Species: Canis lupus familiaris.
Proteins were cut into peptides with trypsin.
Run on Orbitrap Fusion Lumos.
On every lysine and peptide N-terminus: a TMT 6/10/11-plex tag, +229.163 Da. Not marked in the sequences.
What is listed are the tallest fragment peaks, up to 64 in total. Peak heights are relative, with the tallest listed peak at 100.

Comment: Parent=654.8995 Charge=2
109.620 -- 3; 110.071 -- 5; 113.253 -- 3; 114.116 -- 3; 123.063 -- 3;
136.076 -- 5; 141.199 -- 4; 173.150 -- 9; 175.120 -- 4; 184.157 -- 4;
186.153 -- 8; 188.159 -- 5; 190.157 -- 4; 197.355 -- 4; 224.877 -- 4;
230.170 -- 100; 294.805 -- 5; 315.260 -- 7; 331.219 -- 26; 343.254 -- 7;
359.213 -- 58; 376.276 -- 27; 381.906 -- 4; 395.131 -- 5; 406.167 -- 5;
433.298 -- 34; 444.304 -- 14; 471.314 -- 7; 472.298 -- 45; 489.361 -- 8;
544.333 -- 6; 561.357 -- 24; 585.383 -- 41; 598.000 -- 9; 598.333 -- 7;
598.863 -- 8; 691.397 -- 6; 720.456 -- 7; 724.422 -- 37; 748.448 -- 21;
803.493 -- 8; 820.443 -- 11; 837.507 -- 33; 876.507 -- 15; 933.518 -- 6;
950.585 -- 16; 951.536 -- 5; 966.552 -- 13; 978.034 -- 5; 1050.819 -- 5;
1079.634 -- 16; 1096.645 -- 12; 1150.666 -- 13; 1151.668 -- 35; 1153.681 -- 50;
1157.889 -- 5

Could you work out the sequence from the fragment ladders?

Precursor (2+) at m/z 654.8995: neutral mass 1307.784 Da.

y fragments, read from the C-terminus, starting with one water and one proton (19.018):
y1 376.276: +357.258 = K(+229.16)
y2 433.298: +57.022 = G
y3 561.357: +128.059 = Q
y4 724.422: +163.065 = Y
y5 837.507: +113.085 = L/I
y6 950.585: +113.078 = L/I
Gap from the last y ion to MH+: 358.21 = E with the terminal +229.16

b-ion ladder, read starting at the N-terminus, from a single proton (1.007):
b1 359.213: +358.206 = E with the terminal +229.16
b2 472.298: +113.085 = L/I
b3 585.383: +113.085 = L/I
b4 748.448: +163.065 = Y
b5 876.507: +128.059 = Q
b6 933.518: +57.011 = G
Step from the last b ion to MH+ less water: 357.26 = K(+229.16)

Spectrum assigned to EILYQGK (calc. 1307.785 Da). The mass differences alone cannot distinguish L from I.

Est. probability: 0.99
Annotated peaks:
136.08  Y immonium
230.17  intact tag
331.22  a1
359.21  b1
376.28  y1
433.30  y2
444.30  a2
472.30  b2
544.33  y3-NH3
561.36  y3
585.38  b3
720.46  a4
724.42  y4
748.45  b4
837.51  y5
876.51  b5
933.52  b6
950.59  y6